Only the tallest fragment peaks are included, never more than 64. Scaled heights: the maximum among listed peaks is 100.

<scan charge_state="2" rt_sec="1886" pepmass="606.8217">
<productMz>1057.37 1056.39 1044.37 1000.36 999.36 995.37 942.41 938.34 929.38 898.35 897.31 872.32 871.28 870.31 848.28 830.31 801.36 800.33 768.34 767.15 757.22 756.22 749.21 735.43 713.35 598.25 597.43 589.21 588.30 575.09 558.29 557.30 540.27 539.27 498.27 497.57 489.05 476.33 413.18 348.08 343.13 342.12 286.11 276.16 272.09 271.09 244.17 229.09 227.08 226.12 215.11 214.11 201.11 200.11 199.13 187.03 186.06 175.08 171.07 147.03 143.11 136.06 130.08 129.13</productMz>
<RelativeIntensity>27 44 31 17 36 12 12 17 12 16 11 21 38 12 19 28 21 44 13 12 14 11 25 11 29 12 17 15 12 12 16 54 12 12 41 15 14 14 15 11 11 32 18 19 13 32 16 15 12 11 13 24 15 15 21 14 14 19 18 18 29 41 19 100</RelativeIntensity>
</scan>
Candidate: [Carbamidomethyl]-VGGAASGVPGEVR (strong, 85%)
Modifications: carbamidomethylation on the N-terminus | Elemental formula: C50H85N17O18 | Calculated mass: 1211.6258 Da | Precursor mass error: +2.5 ppm | Backbone bonds with an ion: 8 of 12 | Precursor neutral mass: 1211.629 Da
What each peak is:
- 129.13: a1
- 557.30: y5
- 1056.39: y12
- 800.33: y8
- 871.28: y9
- 999.36: y11
- 342.12: b4
- 271.09: b3
- 713.35: y7
- 1057.37: y12 iso1
- 214.11: b2
- 801.36: y8 iso1
- 872.32: y9 iso1
- 175.08: y1
- 1000.36: y11 iso1
- 558.29: y5 iso1
- 413.18: b5
- 186.06: a2
- 540.27: y5-NH3
- 942.41: y10
- 539.27: y5-H2O or b7-H2O
- 735.43: b9-H2O

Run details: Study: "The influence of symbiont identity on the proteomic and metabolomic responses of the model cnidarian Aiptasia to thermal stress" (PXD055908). Sampled organism(s): Exaiptasia diaphana. Recorded for this sample: material: host tissue fraction (symbionts removed). Digestion was done with trypsin. MS/MS on Orbitrap Fusion Lumos, fragmentation by HCD. Fragment m/z values are accurate only to about 0.5.